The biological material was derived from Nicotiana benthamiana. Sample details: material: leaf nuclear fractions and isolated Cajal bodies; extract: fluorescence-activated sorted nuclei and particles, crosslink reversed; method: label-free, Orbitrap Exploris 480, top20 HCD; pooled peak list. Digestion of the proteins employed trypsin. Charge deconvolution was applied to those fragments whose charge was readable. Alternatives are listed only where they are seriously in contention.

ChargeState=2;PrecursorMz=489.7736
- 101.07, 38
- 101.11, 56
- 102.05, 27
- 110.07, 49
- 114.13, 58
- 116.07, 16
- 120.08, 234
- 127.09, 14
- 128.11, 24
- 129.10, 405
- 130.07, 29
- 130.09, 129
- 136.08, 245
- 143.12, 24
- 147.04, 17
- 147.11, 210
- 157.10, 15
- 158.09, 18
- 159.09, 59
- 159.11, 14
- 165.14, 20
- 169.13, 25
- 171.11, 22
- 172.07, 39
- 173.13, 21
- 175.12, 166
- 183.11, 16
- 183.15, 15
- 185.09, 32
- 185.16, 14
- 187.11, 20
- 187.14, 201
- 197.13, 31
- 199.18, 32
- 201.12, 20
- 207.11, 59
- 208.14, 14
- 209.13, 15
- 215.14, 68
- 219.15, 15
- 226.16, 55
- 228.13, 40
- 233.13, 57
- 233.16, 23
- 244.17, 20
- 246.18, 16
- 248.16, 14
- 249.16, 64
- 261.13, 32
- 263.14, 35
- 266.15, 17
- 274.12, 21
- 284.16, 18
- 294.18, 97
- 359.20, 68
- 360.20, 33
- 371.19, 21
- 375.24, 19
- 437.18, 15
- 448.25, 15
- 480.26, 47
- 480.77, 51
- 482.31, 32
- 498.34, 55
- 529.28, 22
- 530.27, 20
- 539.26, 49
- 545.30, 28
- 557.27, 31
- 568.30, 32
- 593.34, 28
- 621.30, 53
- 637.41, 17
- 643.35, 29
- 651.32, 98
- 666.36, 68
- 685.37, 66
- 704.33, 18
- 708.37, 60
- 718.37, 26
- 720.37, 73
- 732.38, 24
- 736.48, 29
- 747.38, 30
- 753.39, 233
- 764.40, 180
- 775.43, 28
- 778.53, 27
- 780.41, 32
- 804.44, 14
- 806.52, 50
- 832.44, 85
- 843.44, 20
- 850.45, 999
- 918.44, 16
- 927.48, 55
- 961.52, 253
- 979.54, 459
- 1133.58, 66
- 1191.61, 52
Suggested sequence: KPSVSWFK (99%)
Modifications: none; Calculated monoisotopic mass: 977.5335 Da; Precursor mass error: -0.8 ppm; Intensity explained: 43%; Bond coverage: 6 of 7; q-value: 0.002; Residues whose order the peaks leave open: V4-S5
Peak assignments: 101.11: a1 | 120.08: immonium F | 129.10: y1-H2O | 130.09: y1-NH3 | 147.11: y1 | 159.09: immonium W | 208.14: b2-H2O | 209.13: b2-NH3 | 226.16: b2 | 266.15: int PSV-H2O | 284.16: int PSV | 294.18: y2 | 371.19: int PSVS | 480.26: y3 | 480.77: precursor-H2O++ | 557.27: int PSVSW | 666.36: y5 | 685.37: b6 | 753.39: y6 | 804.44: a7 | 832.44: b7 | 850.45: y7